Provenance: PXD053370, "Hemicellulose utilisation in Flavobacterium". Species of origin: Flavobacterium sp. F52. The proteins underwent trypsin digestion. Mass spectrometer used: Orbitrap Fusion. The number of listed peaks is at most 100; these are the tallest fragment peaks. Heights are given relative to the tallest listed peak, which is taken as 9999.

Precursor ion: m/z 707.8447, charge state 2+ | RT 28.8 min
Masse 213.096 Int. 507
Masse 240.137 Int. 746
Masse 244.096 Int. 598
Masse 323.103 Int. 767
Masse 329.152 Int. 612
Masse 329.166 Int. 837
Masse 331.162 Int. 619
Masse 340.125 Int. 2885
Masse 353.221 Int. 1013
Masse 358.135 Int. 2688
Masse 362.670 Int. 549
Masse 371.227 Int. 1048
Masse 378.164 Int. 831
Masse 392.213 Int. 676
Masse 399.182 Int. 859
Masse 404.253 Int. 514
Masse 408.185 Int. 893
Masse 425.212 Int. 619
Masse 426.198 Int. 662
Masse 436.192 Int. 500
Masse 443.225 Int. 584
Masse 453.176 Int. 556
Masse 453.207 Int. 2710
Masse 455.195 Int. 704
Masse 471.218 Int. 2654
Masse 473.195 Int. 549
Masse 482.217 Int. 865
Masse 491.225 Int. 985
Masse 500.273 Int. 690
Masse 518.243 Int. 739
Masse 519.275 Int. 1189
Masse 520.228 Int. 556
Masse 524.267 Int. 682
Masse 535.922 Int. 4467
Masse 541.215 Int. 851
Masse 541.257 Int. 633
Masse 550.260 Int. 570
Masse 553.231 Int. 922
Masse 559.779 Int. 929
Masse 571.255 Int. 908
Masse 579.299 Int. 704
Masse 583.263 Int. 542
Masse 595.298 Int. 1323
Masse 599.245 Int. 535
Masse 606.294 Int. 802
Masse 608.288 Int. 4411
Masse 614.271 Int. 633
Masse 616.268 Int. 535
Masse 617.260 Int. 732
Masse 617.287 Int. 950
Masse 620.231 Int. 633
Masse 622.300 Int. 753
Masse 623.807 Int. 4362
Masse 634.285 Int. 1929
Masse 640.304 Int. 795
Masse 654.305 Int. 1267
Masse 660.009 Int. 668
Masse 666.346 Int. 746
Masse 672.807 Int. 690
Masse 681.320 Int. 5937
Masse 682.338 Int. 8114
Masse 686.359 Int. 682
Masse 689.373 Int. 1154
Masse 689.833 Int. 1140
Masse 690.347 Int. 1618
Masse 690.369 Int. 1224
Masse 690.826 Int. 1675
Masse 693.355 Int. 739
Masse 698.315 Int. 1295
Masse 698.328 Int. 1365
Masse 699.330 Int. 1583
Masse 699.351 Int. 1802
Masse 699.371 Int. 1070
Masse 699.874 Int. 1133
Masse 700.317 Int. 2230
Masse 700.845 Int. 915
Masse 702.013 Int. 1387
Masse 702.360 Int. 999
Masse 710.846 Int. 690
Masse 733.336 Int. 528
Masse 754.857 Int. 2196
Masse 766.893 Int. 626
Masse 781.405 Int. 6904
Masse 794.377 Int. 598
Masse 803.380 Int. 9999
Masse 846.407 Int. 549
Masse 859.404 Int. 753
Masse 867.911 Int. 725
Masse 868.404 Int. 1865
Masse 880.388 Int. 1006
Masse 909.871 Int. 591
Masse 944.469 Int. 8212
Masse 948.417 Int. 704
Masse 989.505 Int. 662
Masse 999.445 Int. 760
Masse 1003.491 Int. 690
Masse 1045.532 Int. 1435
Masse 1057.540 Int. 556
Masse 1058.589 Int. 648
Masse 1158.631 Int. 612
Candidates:
#1 ENNLYVYDVASK (firm)
Modifications: none | Formula: C63H95N15O22 | Precursor mass error: -2.0 ppm | Matched intensity: 30% | Bond coverage: 6 of 11 | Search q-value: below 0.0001 | Measured neutral mass: 1413.675 Da
Labelled peaks: b3-H2O = 340.125 | b3 = 358.135 | internal VYD = 378.164 | y4 = 404.253 | internal YVY = 426.198 | a4 = 443.225 | b4-H2O = 453.207 | b4 = 471.218 | y5 = 519.275 | b5-H2O = 616.268 | b5-NH3 = 617.260 | b5 = 634.285 | y6 = 682.338 | p-NH3++ = 699.330 | y7 = 781.405 | y8 = 944.469